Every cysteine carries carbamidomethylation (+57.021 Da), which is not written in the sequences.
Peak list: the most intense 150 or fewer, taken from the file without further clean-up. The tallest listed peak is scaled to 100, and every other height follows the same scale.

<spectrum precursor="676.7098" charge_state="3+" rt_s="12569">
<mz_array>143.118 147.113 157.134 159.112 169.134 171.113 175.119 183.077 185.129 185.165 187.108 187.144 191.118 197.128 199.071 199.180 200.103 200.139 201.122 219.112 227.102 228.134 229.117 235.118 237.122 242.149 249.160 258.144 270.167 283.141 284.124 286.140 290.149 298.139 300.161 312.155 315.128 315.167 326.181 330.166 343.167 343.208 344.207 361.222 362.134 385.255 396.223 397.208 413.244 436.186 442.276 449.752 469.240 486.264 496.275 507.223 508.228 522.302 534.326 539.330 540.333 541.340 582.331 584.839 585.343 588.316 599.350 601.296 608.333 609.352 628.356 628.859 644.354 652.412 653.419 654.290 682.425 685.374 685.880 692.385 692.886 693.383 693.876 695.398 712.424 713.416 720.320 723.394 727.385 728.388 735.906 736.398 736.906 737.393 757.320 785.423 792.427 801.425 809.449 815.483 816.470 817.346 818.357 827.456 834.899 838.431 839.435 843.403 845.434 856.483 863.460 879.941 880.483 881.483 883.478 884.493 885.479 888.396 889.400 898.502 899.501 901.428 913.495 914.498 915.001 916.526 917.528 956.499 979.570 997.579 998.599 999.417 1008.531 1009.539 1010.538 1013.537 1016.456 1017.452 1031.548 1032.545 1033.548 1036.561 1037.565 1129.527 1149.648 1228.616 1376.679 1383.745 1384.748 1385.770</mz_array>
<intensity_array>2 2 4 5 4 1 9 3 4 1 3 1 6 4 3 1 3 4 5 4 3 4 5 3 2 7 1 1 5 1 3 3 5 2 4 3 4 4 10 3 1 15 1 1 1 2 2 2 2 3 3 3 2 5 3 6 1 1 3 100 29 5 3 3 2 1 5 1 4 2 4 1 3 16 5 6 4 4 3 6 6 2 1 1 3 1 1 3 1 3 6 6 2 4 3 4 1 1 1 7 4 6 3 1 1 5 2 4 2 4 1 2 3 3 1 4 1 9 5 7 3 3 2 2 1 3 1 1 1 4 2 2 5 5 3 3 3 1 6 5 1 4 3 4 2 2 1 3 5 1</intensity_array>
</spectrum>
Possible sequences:
#1 [Carbamyl]-SVQKLLDAVDTYIPVPAR [0.90]
#2 SVQK[Carbamyl]LLDAVDTYIPVPAR [0.05]
Too few site-determining ions to place the modification firmly.
Modifications: carbamylation on the N-terminus | Precursor mass error: +1.2 ppm | Matched intensity: 50% | From protein: Elongation factor Tu, mitochondrial (TUFM, P49411) | Organism: Homo sapiens | Observed mass: 2027.108 Da
Interpreted peaks (top candidate): 143.118: internal AV-CO | 169.134: internal PV-CO | 171.113: internal AV | 175.119: y(1) | 197.128: internal PV | 200.139: internal VQ-CO | 201.122: internal LD-CO | 228.134: internal VQ | 229.117: internal LD | 270.167: y(5)²⁺ | 286.140: internal DAV | 326.181: y(3)-NH3 | 343.208: y(3) | 442.276: y(4) | 449.752: b(8)²⁺ | 469.240: b(4)-NH3 | 486.264: b(4) | 522.302: y(5)-NH3 | 539.330: y(5) | 540.333: y(5)+i | 541.340: y(5)+2i | 582.331: b(5)-NH3 | 599.350: b(5) | 652.412: y(6) | 653.419: y(6)+i | 695.398: b(6)-NH3 | 712.424: b(6) | 736.398: b(13)-H2O²⁺ | 736.906: b(13)-H2O²⁺+i | 809.449: b(7)-H2O | 815.483: y(7) | 827.456: b(7) | 880.483: b(8)-H2O | 881.483: b(8)-NH3 | 883.478: b(16)-NH3²⁺ | 898.502: b(8) | 899.501: b(8)+i | 916.526: y(8) | 917.528: y(8)+i | 997.579: b(9) | 1013.537: y(9)-H2O | 1031.548: y(9) | 1032.545: y(9)+i | 1033.548: y(9)+2i

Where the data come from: organism=Homo sapiens. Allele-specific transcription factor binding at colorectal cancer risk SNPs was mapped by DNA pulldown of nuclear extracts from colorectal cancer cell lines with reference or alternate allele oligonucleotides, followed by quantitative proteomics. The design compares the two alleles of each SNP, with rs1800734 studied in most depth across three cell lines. Experimental condition: strain: LoVo. Protein cleavage by trypsin. The method of fragmentation was HCD.